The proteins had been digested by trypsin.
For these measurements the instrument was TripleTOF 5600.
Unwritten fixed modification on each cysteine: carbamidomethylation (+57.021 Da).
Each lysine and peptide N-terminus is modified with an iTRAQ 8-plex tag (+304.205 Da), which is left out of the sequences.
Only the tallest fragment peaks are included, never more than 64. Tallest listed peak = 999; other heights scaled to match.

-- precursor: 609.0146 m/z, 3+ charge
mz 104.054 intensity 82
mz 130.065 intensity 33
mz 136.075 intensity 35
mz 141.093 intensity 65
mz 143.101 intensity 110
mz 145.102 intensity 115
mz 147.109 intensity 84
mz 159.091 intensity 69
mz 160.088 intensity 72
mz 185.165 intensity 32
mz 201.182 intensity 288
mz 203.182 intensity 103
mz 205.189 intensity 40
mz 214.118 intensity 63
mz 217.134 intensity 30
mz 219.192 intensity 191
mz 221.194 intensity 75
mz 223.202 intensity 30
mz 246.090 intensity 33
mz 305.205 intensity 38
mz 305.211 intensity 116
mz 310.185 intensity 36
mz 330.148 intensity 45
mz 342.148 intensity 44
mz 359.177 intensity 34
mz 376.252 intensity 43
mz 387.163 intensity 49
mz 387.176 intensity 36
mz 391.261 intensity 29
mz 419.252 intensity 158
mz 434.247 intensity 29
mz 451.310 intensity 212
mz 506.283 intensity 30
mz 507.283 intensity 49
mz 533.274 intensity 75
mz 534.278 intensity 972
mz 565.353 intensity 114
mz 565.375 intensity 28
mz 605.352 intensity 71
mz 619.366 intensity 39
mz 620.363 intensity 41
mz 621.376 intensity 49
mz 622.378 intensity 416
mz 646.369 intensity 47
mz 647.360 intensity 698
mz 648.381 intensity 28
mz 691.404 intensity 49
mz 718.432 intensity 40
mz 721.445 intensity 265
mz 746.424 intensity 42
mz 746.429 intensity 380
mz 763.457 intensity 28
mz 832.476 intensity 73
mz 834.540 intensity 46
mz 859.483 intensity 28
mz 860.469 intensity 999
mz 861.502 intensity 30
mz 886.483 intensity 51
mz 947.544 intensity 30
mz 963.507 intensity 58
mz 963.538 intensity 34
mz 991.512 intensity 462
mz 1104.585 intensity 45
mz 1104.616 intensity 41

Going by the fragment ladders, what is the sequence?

With a charge of 3+, the precursor at m/z 609.0146 amounts to 1824.022 Da as a neutral molecule.

y ladder as read from the C-terminus, with water plus a proton (19.018) as the base:
y1 451.310: +432.292 = K(+304.21)
y2 565.353: +114.043 = N
y3 622.378: +57.025 = G
y4 721.445: +99.067 = V
Interval from the last y ion to the full peptide (MH+): 1103.58 = a gap, left open

b ladder (N-terminus first), start = proton (1.007):
b1 419.252: +418.245 = N with the terminal +304.21
b2 534.278: +115.026 = D
b3 647.360: +113.082 = L/I
b4 746.429: +99.069 = V
b5 860.469: +114.040 = N
b6 991.512: +131.043 = M
b7 1104.585: +113.073 = L/I

It matches NDIVNMLVGNK, which is 1824.039 Da by calculation. The masses do not tell L from I, so that choice is not read from the ladders.

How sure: 99%
Peaks accounted for: [(860.469, "b5"), (534.278, "b2"), (647.360, "b3"), (991.512, "b6"), (622.378, "y3"), (746.429, "b4"), (721.445, "y4"), (451.310, "y1"), (419.252, "b1"), (305.211, "tag ion"), (565.353, "y2"), (104.054, "imm(M)"), (832.476, "a5"), (605.352, "y3-NH3"), (214.118, "internal VN"), (1104.585, "b7"), (718.432, "a4"), (619.366, "a3"), (246.090, "internal NM"), (506.283, "a2"), (391.261, "a1")]